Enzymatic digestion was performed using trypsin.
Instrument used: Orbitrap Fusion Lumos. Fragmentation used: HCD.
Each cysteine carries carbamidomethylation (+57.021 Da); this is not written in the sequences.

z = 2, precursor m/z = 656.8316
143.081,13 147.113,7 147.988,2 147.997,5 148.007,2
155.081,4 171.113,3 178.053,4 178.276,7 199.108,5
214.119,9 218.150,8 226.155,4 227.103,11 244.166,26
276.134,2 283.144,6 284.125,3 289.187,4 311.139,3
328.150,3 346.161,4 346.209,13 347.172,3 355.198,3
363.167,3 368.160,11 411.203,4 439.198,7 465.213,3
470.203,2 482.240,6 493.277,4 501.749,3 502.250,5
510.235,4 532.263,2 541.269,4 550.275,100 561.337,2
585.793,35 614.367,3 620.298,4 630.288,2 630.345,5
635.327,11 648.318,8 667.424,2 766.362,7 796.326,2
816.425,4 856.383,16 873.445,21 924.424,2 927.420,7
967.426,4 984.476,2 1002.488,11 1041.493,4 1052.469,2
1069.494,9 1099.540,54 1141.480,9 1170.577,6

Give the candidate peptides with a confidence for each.
[+43.0058]-VAPEGWKEEPK
Probability correct: 85%
Lower-ranked matches: none of these, 15%

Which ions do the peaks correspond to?
143.081 b1, 147.113 y1, 199.108 PE-CO internal, 214.119 b2, 226.155 y2-H2O, 227.103 PE internal, 244.166 y2, 284.125 PEG internal, 355.198 y3-H2O, 470.203 PEGW internal, 501.749 y8(2+), 502.250 y4, 541.269 y9-H2O(2+), 550.275 y9(2+), 585.793 y10(2+), 630.345 y5, 648.318 p-NH3(2+), 816.425 y6, 873.445 y7, 984.476 y8-H2O, 1002.488 y8, 1041.493 a9, 1052.469 b9-NH3, 1069.494 b9, 1099.540 y9, 1170.577 y10

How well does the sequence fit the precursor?
theoretical_mz=656.8302; error=+2.1 ppm.

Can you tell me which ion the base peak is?
The ion at m/z 550.275 is y9(2+), corresponding to the last 9 residues (PEGWKEEPK), charge 2+.